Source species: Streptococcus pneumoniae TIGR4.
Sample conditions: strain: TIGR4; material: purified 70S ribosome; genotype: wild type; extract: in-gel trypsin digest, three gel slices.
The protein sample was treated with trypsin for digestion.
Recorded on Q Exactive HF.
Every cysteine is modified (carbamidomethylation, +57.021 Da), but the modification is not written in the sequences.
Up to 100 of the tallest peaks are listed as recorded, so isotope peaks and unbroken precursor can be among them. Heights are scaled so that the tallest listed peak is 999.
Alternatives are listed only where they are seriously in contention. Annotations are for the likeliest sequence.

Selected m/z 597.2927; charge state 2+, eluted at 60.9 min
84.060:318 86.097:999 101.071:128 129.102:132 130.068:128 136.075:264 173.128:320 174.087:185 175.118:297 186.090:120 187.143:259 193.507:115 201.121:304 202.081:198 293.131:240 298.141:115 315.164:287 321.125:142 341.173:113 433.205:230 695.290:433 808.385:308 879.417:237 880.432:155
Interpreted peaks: 175.118 [y1], 433.205 [y3], 695.290 [y5], 808.385 [y6], 879.417 [y7], 202.081 [b2], 315.164 [b3], 298.141 [b3-NH3], 174.087 [a2], 173.128 [internal-SL-CO], 201.121 [internal-SL], 86.097 [immonium L/I]
Possible sequences:
- NSLALFDEER: near certain
Modifications: none; Molecular formula: C51H80N14O19; Calculated mass: 1192.5724 Da; Bond coverage: 6 of 9; Protein: Integral membrane protein (SP_2059, A0A0H2US29); Precursor neutral mass: 1192.571 Da; Residues whose order the peaks leave open: N1-S2, F6-D7